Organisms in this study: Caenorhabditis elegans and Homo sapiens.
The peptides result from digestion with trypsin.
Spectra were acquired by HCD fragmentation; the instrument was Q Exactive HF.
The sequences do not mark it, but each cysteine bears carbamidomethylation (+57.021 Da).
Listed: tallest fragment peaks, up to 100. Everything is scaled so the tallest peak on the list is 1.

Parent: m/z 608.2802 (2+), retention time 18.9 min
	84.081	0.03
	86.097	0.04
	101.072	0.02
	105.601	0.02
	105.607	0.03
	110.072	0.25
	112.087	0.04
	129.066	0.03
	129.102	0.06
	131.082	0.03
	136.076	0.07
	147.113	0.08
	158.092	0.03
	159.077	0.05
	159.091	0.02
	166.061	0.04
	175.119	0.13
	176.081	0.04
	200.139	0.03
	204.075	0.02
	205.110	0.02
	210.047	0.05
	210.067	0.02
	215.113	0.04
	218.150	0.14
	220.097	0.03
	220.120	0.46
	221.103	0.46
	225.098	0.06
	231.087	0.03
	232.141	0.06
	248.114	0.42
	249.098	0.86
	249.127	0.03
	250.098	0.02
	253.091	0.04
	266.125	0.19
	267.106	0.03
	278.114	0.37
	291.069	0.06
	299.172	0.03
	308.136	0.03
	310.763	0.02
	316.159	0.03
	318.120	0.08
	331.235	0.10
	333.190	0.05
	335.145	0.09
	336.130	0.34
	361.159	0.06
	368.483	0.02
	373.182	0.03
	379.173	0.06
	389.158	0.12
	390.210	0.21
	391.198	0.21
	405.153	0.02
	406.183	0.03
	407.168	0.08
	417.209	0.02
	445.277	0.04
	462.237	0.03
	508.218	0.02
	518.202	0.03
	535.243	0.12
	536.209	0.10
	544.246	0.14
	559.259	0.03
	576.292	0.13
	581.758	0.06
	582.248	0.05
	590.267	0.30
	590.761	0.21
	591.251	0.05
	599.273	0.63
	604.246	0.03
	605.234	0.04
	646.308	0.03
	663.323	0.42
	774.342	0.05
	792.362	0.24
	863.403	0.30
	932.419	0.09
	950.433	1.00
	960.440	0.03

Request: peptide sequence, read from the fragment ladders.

The precursor has m/z 608.2802 and charge 2+, which gives a neutral mass of 1214.546 Da.

y ladder as read from the C-terminus, with water plus a proton (19.018) as the base:
y1 175.119: +156.101 = R
y2 232.141: +57.022 = G
y3 333.190: +101.049 = T
y4 390.210: +57.020 = G
y5 576.292: +186.082 = W
y6 663.323: +87.031 = S
y7 792.362: +129.039 = E
y8 863.403: +71.041 = A
y9 950.433: +87.030 = S
Subtract the last y ion from the whole peptide (MH+): 265.12 = possibly H + Q (order not shown)

Partial sequence: <265.12>SAESWGTGR.

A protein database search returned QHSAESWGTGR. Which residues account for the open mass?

265.12 = QH (calculated 265.117)
Total: 1214.543 Da calculated, 1214.546 Da from the precursor.

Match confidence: confident
Fragment annotation:
m/z 101.072: a1
m/z 110.072: immonium H
m/z 112.087: immonium R-NH3
m/z 131.082: SA-CO internal
m/z 158.092: y1-NH3
m/z 159.077: SA internal
m/z 159.091: immonium W
m/z 175.119: y1
m/z 215.113: y2-NH3
m/z 225.098: HS internal
m/z 232.141: y2
m/z 248.114: b2-H2O
m/z 249.098: b2-NH3
m/z 266.125: b2
m/z 316.159: y3-NH3
m/z 333.190: y3
m/z 335.145: b3-H2O
m/z 336.130: b3-NH3
m/z 373.182: y4-NH3
m/z 390.210: y4
m/z 406.183: b4-H2O
m/z 407.168: b4-NH3
m/z 535.243: y10-H2O^2
m/z 536.209: b5-NH3
m/z 544.246: y10^2
m/z 559.259: y5-NH3
m/z 576.292: y5
m/z 599.273: prec-H2O^2
m/z 663.323: y6
m/z 792.362: y7
m/z 863.403: y8
m/z 932.419: y9-H2O
m/z 950.433: y9